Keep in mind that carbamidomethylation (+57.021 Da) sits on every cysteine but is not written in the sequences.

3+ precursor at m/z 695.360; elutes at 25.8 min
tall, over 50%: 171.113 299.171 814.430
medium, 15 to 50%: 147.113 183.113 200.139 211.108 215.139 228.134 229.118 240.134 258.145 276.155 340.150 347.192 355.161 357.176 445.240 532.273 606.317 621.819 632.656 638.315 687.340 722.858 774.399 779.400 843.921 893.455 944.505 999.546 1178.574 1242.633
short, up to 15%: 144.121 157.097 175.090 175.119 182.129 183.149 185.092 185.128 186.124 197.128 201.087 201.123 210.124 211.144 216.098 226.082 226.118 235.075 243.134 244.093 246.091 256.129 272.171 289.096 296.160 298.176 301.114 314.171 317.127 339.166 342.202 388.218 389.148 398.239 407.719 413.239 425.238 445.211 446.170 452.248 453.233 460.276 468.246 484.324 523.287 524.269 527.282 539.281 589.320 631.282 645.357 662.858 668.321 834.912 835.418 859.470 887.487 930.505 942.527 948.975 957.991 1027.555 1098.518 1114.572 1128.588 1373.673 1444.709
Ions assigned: y1 +K at 147.113 | y2 +E at 276.155 | y3 +A at 347.192 | y4 +I at 460.276 | y5 +E at 589.320 | y7 +PQ at 814.430 | y7(2+) at 407.719 | y8 +K at 942.527 | y9 +G at 999.546 | y10 +E at 1128.588 | y11 +N at 1242.633 | y11(2+) at 621.819 | y12 +M at 1373.673 | y12(2+) at 687.340 | y13 +A at 1444.709 | y13(2+) at 722.858 | y14(2+) +I at 779.400 | y15(2+) +E at 843.921 | y16(2+) +V at 893.455 | b2 +AV at 171.113 | b3 +Q at 299.171 | b4 +V at 398.239 | b5 +E at 527.282 | y2-H2O at 258.145 | y15-H2O(2+) at 834.912 | y17-NH3(2+) at 948.975 | internal IA at 185.128 | internal GK at 186.124 | internal VQ-CO at 200.139 | internal AE at 201.087 | internal VE-CO at 201.123 | internal VE-H2O at 211.108 | internal EI-CO at 215.139 | internal NE-CO at 216.098 | internal NE-H2O at 226.082 | internal PQ at 226.118 | internal VQ at 228.134 | internal VE at 229.118 | internal EI at 243.134 | internal NE at 244.093 | internal MN at 246.091 | internal EIA-H2O at 296.160 | internal NEG at 301.114 | internal EIA at 314.171 | internal AMN at 317.127 | internal QVE-H2O at 339.166 | internal VEI at 342.202 | internal PQE at 355.161 | internal QVE at 357.176 | internal VEIA at 413.239 | internal AMNE at 446.170 | internal PQEI at 468.246 | internal PQEIA at 539.281 | internal PQEIAE at 668.321 | y15-H2O(2+) 13C at 835.418
First choice: AVQVEIAMNEGKPQEIAEK
How sure: almost certain, 99%
Chemical formula: C89H150N24O31S
Cleavages seen: 16 of 18
Protein: Elongation factor Ts (tsf, B6EK56)
Species: Aliivibrio salmonicida
Neutral mass: 2083.058 Da
Residues the ladder does not order: A1-V2, P13-Q14
Probably mixed in: LPSM[Oxidation]GIELSGPGSK (2+), giving b2 at 211.144 | b3 at 298.176 | y4 at 388.218 | b4 at 445.211 | y5 at 445.240 | y6 at 532.273 | y7 at 645.357 | y8 at 774.399 | y9 at 887.487 | y10 at 944.505 | y12 at 1178.574

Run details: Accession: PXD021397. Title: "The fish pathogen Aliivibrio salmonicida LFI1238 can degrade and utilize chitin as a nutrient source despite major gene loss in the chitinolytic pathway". The sample derives from Aliivibrio salmonicida LFI1238. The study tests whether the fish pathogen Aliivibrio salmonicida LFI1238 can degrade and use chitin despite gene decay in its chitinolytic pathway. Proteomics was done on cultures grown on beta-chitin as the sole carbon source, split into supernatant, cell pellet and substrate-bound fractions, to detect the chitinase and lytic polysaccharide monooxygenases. Sample details: strain: LFI1238; medium: minimal medium with 1% beta-chitin as sole carbon source; time: mid-exponential phase. Digestion: trypsin. Fragmentation: HCD; instrument: Q Exactive.